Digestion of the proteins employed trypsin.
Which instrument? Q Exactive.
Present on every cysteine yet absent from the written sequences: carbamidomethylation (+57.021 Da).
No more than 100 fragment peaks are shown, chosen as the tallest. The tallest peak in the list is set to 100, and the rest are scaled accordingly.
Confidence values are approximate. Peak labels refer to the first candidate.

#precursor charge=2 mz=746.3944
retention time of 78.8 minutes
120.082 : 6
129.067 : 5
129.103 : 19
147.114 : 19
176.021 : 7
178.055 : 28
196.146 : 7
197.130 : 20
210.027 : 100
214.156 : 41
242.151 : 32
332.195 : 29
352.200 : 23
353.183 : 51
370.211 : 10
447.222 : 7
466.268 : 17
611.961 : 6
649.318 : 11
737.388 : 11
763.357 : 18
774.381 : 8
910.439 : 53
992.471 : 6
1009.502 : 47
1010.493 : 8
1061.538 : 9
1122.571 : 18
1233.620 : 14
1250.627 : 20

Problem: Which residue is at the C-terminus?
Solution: Residue: lysine (K).

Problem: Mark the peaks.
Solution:
120.082 → imm(F)
129.103 → y1-H2O
147.114 → y1
214.156 → a2
242.151 → b2
332.195 → y3
352.200 → b3-H2O
353.183 → b3-NH3
370.211 → b3
447.222 → y4
466.268 → b4-NH3
649.318 → y6
737.388 → p-H2O 2+
763.357 → y7
910.439 → y8
992.471 → y9-NH3
1009.502 → y9
1122.571 → y10
1233.620 → y11-NH3

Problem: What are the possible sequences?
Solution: QIQIVFNTTDGQK (confident)

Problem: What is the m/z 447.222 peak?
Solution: What appears at m/z 447.222 is y4, namely the last 4 residues (DGQK), charge 1+.

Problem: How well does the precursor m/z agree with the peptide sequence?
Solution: theoretical_mz=746.3937; error=+0.9 ppm.

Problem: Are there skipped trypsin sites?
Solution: Zero.

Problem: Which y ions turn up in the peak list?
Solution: y1, y3, y4, y6, y7, y8, y9 and y10.